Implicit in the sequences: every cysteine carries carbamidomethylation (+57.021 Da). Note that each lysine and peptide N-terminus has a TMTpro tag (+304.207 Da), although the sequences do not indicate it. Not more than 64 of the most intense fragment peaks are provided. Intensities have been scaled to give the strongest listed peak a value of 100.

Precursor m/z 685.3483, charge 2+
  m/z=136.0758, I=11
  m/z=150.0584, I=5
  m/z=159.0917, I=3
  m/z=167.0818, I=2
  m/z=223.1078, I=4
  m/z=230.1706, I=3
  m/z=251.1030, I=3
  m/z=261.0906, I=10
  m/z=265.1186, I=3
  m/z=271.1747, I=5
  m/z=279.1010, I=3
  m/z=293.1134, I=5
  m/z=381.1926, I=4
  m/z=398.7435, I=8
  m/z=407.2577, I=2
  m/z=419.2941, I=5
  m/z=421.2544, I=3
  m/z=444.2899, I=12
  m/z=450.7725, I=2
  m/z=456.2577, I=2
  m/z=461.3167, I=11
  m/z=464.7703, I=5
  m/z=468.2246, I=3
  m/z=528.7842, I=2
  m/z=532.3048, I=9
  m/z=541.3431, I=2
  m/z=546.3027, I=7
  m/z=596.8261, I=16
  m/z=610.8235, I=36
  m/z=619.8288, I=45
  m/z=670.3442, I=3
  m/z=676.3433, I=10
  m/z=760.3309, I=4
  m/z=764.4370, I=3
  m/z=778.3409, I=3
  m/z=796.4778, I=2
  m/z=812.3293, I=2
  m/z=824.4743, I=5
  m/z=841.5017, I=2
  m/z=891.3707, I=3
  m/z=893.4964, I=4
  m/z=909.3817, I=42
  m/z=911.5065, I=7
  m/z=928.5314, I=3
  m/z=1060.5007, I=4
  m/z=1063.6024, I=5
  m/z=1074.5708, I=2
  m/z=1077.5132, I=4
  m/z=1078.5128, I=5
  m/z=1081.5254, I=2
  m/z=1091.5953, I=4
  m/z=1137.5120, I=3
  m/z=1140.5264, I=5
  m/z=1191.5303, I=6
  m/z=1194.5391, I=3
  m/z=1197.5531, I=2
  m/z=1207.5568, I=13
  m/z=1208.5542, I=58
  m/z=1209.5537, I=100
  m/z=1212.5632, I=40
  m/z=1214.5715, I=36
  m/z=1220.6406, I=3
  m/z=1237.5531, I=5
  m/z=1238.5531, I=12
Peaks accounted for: {"y1 +M": 150.0584, "y2 +E": 279.1010, "y6": 812.3293, "y7 +P": 909.3817, "b1 +R": 461.3167, "b4 +PPW": 841.5017, "b4²⁺": 421.2544, "b5 +S": 928.5314, "b5²⁺": 464.7703, "b6 +Y": 1091.5953, "b6²⁺": 546.3027, "b7 +E": 1220.6406, "b7²⁺": 610.8235, "y2-H2O": 261.0906, "y7-H2O": 891.3707, "b2-NH3": 541.3431, "b4-NH3": 824.4743, "b5-NH3": 911.5065, "b5-NH3²⁺": 456.2577, "b6-NH3": 1074.5708, "a6": 1063.6024, "parent-H2O²⁺": 676.3433, "internal PPW": 381.1926, "internal PPWS": 468.2246, "internal PPWSYE": 760.3309, "imm. Y": 136.0758, "imm. W": 159.0917}
Proposed sequence: RPPWSYEM
Est. probability: 99%
Calculated mass: 1368.6821 Da | Precursor error: -0.0 ppm | Explained intensity: 31% | Source protein: Guanine nucleotide-binding protein-like 1 (Gnl1, P36916) | Position in protein: 132-139 | Taxon: Mus musculus | Cleavage: one end was not made by the enzyme | Residues the ladder does not order: P3-W4

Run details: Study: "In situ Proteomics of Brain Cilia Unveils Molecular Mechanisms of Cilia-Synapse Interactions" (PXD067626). The sample under study is from Mus musculus. Sample details: extract: streptavidin-enriched biotinylated proteins; fraction: fraction 7. The protease here was trypsin. The peptide ions were fragmented by HCD.